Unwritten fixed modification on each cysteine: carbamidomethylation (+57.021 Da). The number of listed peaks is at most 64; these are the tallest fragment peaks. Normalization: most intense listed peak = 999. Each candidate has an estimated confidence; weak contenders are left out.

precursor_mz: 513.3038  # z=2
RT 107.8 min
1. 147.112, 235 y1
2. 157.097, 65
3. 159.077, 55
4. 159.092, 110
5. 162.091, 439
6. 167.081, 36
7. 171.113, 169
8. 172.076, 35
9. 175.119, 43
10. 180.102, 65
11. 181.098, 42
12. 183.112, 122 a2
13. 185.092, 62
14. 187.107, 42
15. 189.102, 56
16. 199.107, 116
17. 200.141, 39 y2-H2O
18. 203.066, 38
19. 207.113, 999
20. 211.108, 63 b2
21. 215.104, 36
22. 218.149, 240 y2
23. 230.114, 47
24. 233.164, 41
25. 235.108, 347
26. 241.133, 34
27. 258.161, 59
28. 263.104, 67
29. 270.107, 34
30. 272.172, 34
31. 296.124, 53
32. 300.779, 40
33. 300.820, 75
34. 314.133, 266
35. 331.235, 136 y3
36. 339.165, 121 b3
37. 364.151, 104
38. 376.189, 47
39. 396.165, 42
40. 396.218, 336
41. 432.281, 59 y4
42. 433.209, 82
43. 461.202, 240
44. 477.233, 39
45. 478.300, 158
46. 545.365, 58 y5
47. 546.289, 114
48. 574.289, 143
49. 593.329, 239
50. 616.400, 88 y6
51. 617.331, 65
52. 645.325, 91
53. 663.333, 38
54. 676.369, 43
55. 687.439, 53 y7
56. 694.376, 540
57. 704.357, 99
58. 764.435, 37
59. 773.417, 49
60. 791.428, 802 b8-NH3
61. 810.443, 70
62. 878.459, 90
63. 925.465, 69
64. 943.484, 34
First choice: [Glu->pyro-Glu]-EVQAALTLAK
Match probability: 0.75

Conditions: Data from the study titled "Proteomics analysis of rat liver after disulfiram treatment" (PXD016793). The material is from Rattus norvegicus. Conditions of this sample: strain: Sprague-Dawley; material: liver; treatment: none (standard diet alone); dose: 0 mg/kg body weight; medium: standard diet; time: 12 weeks. Protein digestion was performed with trypsin. Fragmentation was carried out by HCD, with Q Exactive as the instrument.